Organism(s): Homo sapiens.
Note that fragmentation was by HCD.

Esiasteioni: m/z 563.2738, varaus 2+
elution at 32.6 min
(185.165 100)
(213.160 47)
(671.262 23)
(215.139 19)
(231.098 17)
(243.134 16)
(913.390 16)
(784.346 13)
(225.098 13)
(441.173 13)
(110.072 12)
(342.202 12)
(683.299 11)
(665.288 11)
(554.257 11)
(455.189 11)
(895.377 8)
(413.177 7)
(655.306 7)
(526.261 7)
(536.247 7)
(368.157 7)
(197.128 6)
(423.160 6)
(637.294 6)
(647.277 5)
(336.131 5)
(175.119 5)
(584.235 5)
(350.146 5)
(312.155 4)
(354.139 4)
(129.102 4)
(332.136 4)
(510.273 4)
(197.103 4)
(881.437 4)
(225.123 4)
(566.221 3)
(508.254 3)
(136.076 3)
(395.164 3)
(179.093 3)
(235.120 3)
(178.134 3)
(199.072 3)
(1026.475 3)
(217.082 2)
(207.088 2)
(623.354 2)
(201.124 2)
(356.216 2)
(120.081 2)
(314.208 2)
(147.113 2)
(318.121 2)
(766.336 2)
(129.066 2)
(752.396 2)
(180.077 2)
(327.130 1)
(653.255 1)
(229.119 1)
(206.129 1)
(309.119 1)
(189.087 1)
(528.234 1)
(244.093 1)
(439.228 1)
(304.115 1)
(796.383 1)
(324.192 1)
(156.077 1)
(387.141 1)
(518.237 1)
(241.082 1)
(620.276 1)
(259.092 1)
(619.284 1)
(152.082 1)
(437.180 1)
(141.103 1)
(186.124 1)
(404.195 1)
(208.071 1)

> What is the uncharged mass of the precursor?
1124.533 Da, which is the difference m/z − 1.00728 multiplied by 2.

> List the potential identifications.
VLELSESHPD
How sure: firm
Close rivals: -

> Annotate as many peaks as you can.
231.098 (y2); 368.157 (y3); 455.189 (y4); 584.235 (y5); 671.262 (y6); 784.346 (y7); 913.390 (y8); 1026.475 (y9); 213.160 (b2); 342.202 (b3); 350.146 (y3-H2O); 437.180 (y4-H2O); 566.221 (y5-H2O); 653.255 (y6-H2O); 327.130 (y6-H2O 2+); 766.336 (y7-H2O); 895.377 (y8-H2O); 324.192 (b3-H2O); 439.228 (b8-H2O 2+); 185.165 (a2); 314.208 (a3); 189.087 (int SE-CO); 197.103 (int SH-CO); 199.072 (int SE-H2O); 201.124 (int LS); 207.088 (int SH-H2O); 215.139 (int LE-CO); 217.082 (int SE); 225.098 (int SH); 225.123 (int LE-H2O); 235.120 (int HP); 243.134 (int LE); 304.115 (int SES); 336.131 (int ESH-H2O); 354.139 (int ESH); 356.216 (int LEL); 441.173 (int SESH); 110.072 (immonium H)

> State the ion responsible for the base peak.
At m/z 185.165: a2, corresponding to the first 2 residues (VL), charge 1+, minus CO.